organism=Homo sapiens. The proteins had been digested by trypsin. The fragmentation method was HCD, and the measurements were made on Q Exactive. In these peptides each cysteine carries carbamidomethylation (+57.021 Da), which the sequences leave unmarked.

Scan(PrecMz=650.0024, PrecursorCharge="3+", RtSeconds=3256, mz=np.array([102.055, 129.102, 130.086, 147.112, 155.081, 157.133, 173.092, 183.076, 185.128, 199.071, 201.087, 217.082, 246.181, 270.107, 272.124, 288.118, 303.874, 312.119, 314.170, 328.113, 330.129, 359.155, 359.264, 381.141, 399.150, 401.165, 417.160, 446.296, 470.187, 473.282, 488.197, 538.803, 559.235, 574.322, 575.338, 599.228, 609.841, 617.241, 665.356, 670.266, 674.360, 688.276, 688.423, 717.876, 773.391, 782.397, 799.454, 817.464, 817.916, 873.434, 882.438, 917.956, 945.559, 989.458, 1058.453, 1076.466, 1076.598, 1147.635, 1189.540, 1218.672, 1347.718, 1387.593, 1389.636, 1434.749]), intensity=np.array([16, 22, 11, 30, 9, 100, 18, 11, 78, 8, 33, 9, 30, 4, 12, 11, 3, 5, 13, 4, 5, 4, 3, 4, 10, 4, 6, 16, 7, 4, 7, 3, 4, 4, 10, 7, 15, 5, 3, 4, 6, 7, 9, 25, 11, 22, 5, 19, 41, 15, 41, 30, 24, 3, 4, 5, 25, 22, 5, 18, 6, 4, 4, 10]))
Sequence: LAEAESEAAMKEIESIVK
Match confidence: 99%
Molecular formula: C83H142N20O31S
Calculated monoisotopic mass: 1946.9871 Da
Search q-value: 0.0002
Protein's organism: Homo sapiens
Residues whose order the peaks leave open: none
Marked peaks: 147.112: y1, 246.181: y2, 359.264: y3, 446.296: y4, 575.338: y5, 688.423: y6, 817.464: y7, 945.559: y8, 473.282: y8²⁺, 1076.598: y9, 538.803: y9²⁺, 1147.635: y10, 574.322: y10²⁺, 1218.672: y11, 609.841: y11²⁺, 1347.718: y12, 674.360: y12²⁺, 1434.749: y13, 717.876: y13²⁺, 782.397: y14²⁺, 817.916: y15²⁺, 882.438: y16²⁺, 917.956: y17²⁺, 185.128: b2, 314.170: b3, 129.102: y1-H2O, 130.086: y1-NH3, 799.454: y7-H2O, 665.356: y12-H2O²⁺, 773.391: y14-H2O²⁺, 873.434: y16-H2O²⁺, 157.133: a2, 173.092: AE-CO internal, 183.076: AE-H2O internal, 199.071: ES-H2O internal, 201.087: AE internal, 217.082: ES internal, 270.107: AES-H2O internal, 272.124: AEA internal, 288.118: AES internal, 312.119: EAE-H2O internal, 330.129: EAE internal, 359.155: SEAA internal, 401.165: AEAE internal, 417.160: EAES internal, 102.055: Imm-E